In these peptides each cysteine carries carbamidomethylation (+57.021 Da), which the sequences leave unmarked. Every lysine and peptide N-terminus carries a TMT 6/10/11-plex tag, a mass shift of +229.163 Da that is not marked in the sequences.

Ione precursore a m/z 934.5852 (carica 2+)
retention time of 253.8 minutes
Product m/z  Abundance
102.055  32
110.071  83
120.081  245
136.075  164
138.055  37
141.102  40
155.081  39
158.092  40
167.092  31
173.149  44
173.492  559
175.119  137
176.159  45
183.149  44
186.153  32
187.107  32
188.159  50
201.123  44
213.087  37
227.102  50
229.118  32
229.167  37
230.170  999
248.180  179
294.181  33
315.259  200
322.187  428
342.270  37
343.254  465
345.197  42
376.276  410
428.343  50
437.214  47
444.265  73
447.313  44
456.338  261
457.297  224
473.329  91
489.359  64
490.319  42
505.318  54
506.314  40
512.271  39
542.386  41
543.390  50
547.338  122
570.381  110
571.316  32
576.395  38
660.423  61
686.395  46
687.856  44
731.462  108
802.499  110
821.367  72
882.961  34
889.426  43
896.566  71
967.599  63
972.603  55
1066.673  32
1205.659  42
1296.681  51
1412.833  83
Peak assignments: 376.276 [y1], 490.319 [y2], 547.338 [y3], 660.423 [y4], 731.462 [y5], 802.499 [y6], 972.603 [y8], 1412.833 [y12], 343.254 [b1], 456.338 [b2], 896.566 [b6], 967.599 [b7], 1066.673 [b8], 315.259 [a1], 428.343 [a2], 512.271 [PTLEA internal], 102.055 [imm. E], 230.170 [cleaved tag]
Candidates, best first: {"ILPTLEAVAALGNK": "very high"}
Calculated monoisotopic mass: 1867.1548 Da
Precursor mass error: +0.5 ppm
Explained intensity: 46%
Backbone bonds with an ion: 10 of 13
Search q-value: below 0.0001
Observed mass: 1867.156 Da

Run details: The analysed material came from Sus scrofa domesticus. Experimental condition: strain: Large White; material: myocardial tissue. Proteolysis: trypsin. Measured on Orbitrap Fusion (HCD).